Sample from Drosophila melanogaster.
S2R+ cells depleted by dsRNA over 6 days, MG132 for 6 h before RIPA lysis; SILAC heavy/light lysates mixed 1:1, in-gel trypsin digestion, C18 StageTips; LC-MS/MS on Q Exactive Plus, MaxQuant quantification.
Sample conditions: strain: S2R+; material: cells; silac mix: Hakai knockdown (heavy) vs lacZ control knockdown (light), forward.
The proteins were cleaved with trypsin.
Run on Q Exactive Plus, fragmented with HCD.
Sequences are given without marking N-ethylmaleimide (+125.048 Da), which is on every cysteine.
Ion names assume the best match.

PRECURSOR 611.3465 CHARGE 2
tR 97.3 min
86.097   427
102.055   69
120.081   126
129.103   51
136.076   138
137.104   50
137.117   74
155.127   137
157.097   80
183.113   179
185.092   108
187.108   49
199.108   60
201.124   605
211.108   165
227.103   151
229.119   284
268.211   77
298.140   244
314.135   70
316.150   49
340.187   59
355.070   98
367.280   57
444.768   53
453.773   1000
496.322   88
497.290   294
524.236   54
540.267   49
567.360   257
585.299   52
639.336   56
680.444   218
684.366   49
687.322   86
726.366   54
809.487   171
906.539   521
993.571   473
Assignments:
y1: 155.13
y2: 268.21
y3: 367.28
y4: 496.32
y5: 567.36
y6: 680.44
y7: 809.49
y8: 906.54
y8^2: 453.77
y9: 993.57
y9^2: 497.29
b2: 229.12
b3: 316.15
b7: 726.37
y1-18: 137.12
y8-18^2: 444.77
b2-18: 211.11
b3-18: 298.14
b5-18: 524.24
a1: 102.06
a2: 201.12
int(SP-28): 157.10
int(SP): 185.09
int(VS): 187.11
int(PE-28): 199.11
int(PE): 227.10
int(SPE): 314.14
int(PEL): 340.19
int(PELAE): 540.27
int(PELAEV): 639.34
immonium L/I: 86.10
Top hit: EVSPELAEVLK(+8.01)
Match confidence: 0.99
Alternative assignments: nothing close
Mods: a heavy SILAC label on K11
Monoisotopic mass: 1220.6744 Da
Explained intensity: 88%
Cleavages seen: 9 of 10
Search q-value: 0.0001
Organism: Drosophila melanogaster
Neutral mass: 1220.678 Da
Order not shown by the fragments: E1-V2